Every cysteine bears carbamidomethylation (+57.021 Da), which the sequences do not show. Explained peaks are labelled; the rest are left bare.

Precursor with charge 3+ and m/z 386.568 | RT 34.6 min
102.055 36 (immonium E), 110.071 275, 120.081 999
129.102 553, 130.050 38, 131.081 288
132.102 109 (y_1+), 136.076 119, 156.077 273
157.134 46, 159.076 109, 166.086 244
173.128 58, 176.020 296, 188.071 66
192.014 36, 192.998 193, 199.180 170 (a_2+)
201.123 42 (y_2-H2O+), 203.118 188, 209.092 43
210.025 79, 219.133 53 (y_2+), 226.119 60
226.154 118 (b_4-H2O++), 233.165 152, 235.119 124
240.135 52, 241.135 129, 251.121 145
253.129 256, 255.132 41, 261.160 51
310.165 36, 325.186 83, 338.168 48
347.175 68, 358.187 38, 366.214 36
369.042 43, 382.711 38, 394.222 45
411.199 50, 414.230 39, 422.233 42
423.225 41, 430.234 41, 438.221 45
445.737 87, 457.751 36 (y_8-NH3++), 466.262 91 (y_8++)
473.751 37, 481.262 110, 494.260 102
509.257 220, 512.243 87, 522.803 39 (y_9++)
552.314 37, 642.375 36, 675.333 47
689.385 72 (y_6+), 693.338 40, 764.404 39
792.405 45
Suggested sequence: LINKVNEKSL (90%)
Elemental formula: C51H92N14O16
Monoisotopic mass: 1156.6816 Da
Bond coverage: 5 of 9
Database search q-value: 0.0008
Protein: Guanine deaminase (GDA, Q9Y2T3)
Position in protein: 354-363
Organism: Homo sapiens
Precursor neutral mass: 1156.682 Da
Order not fixed by the main ion series: N3-K4, V5-K8

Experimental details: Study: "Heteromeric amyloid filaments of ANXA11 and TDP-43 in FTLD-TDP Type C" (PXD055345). The specimen is from Homo sapiens. Sample conditions: material: prefrontal cortex, sarkosyl-insoluble filament extract; clinical group: FTLD-TDP type C; extract: sarkosyl-insoluble, chymotrypsin digest; fraction: 4. Enzymatic digestion was performed using chymotrypsin. Note that the data were acquired on Q Exactive Plus with HCD fragmentation.